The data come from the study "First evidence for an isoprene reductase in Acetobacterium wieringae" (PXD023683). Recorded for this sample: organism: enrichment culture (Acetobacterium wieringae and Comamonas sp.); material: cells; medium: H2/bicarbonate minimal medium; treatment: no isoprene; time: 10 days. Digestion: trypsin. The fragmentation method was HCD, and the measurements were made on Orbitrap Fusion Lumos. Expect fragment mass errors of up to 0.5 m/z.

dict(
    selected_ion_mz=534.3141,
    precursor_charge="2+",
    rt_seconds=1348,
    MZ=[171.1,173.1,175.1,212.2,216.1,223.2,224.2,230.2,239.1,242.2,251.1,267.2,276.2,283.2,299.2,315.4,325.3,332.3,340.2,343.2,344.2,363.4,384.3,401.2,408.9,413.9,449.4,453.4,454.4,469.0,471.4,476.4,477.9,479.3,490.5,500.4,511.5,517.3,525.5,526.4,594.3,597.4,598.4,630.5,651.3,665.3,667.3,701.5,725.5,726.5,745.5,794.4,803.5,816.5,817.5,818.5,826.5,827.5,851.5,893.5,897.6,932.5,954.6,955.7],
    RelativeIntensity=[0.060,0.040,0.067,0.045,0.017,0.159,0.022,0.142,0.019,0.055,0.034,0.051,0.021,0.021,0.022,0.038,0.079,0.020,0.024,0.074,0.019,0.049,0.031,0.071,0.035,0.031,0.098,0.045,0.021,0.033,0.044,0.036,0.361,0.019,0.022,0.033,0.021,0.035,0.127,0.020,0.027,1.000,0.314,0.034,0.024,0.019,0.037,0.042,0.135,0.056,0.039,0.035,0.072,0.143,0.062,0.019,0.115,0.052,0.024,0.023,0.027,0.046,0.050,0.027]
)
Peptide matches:
  IGATKPVPER: 99%
Calculated mass: 1066.6135 Da
Observed mass: 1066.614 Da
Explained peaks:
175.1: y1
401.2: y3
500.4: y4
597.4: y5
299.2: y5(2+)
725.5: y6
826.5: y7
897.6: y8
449.4: y8(2+)
954.6: y9
477.9: y9(2+)
171.1: b2
242.2: b3
343.2: b4
471.4: b5
893.5: b9
384.3: y3-17
325.3: b4-18
525.5: precursor-18(2+)
598.4: y5 13C
726.5: y6 13C
827.5: y7 13C
955.7: y9 13C